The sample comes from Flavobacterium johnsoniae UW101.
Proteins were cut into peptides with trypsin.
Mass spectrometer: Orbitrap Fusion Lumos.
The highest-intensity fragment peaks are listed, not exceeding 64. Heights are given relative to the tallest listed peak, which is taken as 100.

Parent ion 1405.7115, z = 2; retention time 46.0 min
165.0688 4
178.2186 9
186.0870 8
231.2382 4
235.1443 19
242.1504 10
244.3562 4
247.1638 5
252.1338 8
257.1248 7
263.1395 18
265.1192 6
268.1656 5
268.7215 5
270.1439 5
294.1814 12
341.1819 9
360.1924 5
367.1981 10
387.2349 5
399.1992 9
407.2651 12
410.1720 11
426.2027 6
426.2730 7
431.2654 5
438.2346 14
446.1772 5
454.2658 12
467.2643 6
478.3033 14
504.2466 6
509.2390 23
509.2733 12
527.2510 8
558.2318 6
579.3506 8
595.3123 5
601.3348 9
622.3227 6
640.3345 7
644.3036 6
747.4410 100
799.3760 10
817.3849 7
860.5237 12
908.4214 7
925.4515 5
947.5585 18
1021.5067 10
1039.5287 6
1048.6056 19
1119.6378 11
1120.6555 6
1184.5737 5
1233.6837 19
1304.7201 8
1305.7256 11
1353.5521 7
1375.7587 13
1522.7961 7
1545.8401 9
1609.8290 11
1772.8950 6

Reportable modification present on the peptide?
Yes, this peptide carries oxidation on M12.

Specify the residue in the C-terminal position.
K, lysine.

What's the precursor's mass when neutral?
Subtract 1.00728 from the m/z and multiply the result by 2: 2809.408 Da.

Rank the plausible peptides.
VYYTIGNNIYSM[+15.9949]AANATSLPATALFK
Match confidence: confident, 99%

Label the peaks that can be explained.
186.0870 int AN, 235.1443 a2, 252.1338 int PAT-H2O, 257.1248 int AAN, 263.1395 b2, 265.1192 int YT, 270.1439 int PAT, 294.1814 y2, 341.1819 int PATA, 399.1992 int IGNN, 407.2651 y3, 426.2027 b3, 454.2658 int PATAL, 478.3033 y4, 509.2390 b4-H2O, 527.2510 b4, 579.3506 y5, 601.3348 int PATALF, 622.3227 b5-H2O, 640.3345 b5, 747.4410 y7, 860.5237 y8, 908.4214 b8-NH3, 947.5585 y9, 1021.5067 b9-NH3, 1048.6056 y10, 1119.6378 y11, 1184.5737 b10-NH3, 1233.6837 y12, 1304.7201 y13, 1305.7256 y13 13C, 1375.7587 y14, 1522.7961 y15, 1609.8290 y16, 1772.8950 y17

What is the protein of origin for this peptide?
Hypothetical lipoprotein (Fjoh_0092, A5FNU6), residues 273 to 298.

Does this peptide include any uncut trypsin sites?
There are none.

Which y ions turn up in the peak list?
y2, y3, y4, y5, y7, y8, y9, y10, y11, y12, y13, y14, y15, y16 and y17.

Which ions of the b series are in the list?
b2, b3, b4 and b5.